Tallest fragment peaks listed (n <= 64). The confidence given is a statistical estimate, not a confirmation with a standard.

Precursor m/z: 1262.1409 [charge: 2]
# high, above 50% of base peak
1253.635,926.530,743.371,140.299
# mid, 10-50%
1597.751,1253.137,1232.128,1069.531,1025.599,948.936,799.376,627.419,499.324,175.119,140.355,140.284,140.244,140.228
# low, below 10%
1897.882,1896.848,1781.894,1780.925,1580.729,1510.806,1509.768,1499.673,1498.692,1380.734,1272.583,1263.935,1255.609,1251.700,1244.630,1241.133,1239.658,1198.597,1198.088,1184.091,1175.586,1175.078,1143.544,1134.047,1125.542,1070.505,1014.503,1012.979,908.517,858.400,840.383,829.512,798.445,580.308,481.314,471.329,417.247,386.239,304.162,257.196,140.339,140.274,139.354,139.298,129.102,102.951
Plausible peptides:
  KKEIKPSDVPEEERDYYLER	confident, 99%
Mods: none | Precursor mass error: +0.8 ppm | Cleavages seen: 16 of 19 | From protein: succinate dehydrogenase (Amuc_0985, B2UQS9) | Order not fixed by the main ion series: P6-D8, P10-E11
Interpreted peaks: y1 (175.119) | b2 (257.196) | y2 (304.162) | b3 (386.239) | y3 (417.247) | a4 (471.329) | b4-H2O (481.314) | b4 (499.324) | y4 (580.308) | b5 (627.419) | y5 (743.371) | y12++ (799.376) | y6-H2O (840.383) | y6 (858.400) | b8-H2O (908.517) | b8 (926.530) | y15++ (948.936) | y16++ (1012.979) | y7 (1014.503) | b9 (1025.599) | y17++ (1069.531) | y8-H2O (1125.542) | y18++ (1134.047) | y8 (1143.544) | b19++ (1175.078) | b19++ isotope (1175.586) | y19++ (1198.088) | y19++ isotope (1198.597) | b11 (1251.700) | precursor-H2O++ (1253.137) | precursor-NH3++ (1253.635) | y9 (1272.583) | b12 (1380.734) | y11 (1498.692) | b13 (1509.768) | y12-NH3 (1580.729) | y12 (1597.751) | b15 (1780.925) | y15 (1896.848)

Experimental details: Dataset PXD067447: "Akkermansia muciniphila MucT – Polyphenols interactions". Species sampled: Akkermansia muciniphila ATCC BAA-835. Sample conditions: strain: MucT (ATCC BAA-835); material: cells; medium: basal medium; treatment: vehicle control; time: 21 h. Digest: trypsin. Instrument: Orbitrap Exploris 480 (fragmentation by HCD).